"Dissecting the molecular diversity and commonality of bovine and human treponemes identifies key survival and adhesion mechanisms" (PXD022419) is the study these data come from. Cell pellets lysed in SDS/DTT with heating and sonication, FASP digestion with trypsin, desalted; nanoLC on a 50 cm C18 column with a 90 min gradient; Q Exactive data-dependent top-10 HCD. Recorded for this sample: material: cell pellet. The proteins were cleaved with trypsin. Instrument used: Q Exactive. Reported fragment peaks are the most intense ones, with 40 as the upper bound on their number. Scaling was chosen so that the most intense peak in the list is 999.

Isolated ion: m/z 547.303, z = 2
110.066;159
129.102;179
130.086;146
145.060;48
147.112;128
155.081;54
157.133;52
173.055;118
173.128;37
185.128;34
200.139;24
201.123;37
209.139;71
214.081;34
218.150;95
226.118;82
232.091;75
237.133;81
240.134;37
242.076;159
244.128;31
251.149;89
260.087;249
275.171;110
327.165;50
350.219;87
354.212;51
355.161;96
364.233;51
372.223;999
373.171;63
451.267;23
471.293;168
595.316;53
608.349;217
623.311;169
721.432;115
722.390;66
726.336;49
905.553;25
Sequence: DGSLLHVPGAK (confidence 99%)
Modifications: none
Molecular formula: C48H80N14O15
Theoretical neutral mass: 1092.5928 Da
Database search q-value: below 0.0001
From protein: Glutamate dehydrogenase (HMPREF9195_02299, A0AA87NKC4)
Residues: 271-281
Precursor neutral mass: 1092.591 Da
Identified fragments:
129.102  y1-H2O
130.086  y1-NH3
145.060  a2
147.112  y1
155.081  int PG
173.055  b2
200.139  y2-H2O
201.123  y2-NH3
209.139  int HV-CO
218.150  y2
226.118  int PGA
232.091  a3
237.133  int HV
242.076  b3-H2O
251.149  int LH
260.087  b3
275.171  y3
350.219  int LHV
354.212  y4-H2O
355.161  b4-H2O
364.233  int LLH
372.223  y4
373.171  b4
451.267  int SLLH
471.293  y5
595.316  a6
608.349  y6
623.311  b6
721.432  y7